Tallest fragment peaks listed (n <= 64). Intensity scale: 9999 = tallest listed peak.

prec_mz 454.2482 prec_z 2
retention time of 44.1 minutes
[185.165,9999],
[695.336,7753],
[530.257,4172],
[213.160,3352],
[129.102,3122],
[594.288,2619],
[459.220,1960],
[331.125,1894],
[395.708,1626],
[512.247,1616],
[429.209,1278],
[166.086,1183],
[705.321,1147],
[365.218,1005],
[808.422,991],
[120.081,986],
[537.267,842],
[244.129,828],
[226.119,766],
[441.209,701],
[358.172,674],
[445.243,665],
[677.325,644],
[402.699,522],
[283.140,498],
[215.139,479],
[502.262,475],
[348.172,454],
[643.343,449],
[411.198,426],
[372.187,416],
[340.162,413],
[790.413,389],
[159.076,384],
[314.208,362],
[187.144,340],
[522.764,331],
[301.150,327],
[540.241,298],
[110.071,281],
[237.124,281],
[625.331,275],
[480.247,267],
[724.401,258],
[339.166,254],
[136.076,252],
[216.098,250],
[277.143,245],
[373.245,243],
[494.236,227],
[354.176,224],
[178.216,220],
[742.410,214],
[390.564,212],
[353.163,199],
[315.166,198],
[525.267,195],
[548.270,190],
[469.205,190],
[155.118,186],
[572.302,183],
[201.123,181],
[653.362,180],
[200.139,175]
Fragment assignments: imm(F) 120.081, int(TG) 159.076, y1 166.086, a2 185.165, int(LT-CO) 187.144, int(KA) 200.139, b2 213.160, int(LT) 215.139, int(TGG) 216.098, y2 237.124, int(DK) 244.129, int(GDK) 301.150, b3 314.208, int(DKA) 315.166, int(TGGD) 331.125, y7-H2O^2+ 339.166, y7^2+ 348.172, int(GGDK) 358.172, y3 365.218, int(GDKA) 372.187, y8-H2O^2+ 395.708, p-H2O^2+ 445.243, y4 480.247, b6-H2O 525.267, y5 537.267, y6 594.288, b7-H2O 653.362, y7-H2O 677.325, y7 695.336, b8-H2O 724.401, b8 742.410, y8-H2O 790.413, y8 808.422
Candidates, best first:
* VLTGGDKAF (0.99)
PTMs: none
Monoisotopic mass: 906.4811 Da
Precursor mass error: +0.8 ppm
Explained intensity: 65%
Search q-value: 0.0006
From protein: Enoyl-CoA hydratase, mitochondrial (ECHS1, P30084)
Protein positions: 86-94
Observed mass: 906.482 Da

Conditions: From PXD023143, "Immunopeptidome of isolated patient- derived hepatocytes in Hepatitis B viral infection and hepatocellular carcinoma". The analysed material came from Homo sapiens. Conditions of this sample: extract: HLA-I bound peptides (immunoprecipitation). No protease digestion was performed before the peptides were measured. Peptides were fragmented with HCD and the spectra were recorded on Orbitrap Fusion Lumos.